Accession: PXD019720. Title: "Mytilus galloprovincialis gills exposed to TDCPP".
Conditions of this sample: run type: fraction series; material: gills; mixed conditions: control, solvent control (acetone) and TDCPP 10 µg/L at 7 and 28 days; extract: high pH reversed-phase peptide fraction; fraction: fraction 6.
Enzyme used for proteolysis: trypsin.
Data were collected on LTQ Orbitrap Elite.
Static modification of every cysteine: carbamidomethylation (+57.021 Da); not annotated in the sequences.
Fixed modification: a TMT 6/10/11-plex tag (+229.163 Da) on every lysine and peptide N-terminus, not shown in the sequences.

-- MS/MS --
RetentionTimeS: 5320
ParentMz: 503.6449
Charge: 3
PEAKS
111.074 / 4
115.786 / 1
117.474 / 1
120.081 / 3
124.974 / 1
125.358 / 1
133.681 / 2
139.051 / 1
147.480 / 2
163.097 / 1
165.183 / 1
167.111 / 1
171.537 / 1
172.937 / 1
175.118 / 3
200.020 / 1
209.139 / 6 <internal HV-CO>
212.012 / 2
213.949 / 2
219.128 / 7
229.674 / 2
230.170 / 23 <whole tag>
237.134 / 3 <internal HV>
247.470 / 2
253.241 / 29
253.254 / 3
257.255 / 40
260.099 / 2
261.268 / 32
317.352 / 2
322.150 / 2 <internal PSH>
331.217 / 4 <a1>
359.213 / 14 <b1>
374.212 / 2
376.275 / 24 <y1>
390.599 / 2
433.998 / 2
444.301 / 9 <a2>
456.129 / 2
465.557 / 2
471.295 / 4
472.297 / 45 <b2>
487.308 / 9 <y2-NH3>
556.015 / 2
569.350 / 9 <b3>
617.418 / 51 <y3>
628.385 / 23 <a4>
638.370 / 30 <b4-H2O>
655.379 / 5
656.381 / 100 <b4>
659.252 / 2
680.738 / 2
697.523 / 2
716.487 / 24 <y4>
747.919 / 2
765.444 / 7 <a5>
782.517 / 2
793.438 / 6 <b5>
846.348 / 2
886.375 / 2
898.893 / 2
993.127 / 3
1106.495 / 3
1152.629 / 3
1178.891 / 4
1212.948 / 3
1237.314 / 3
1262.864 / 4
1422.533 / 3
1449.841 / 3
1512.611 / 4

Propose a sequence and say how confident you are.
* EIPSHVLQK (prob. 0.99)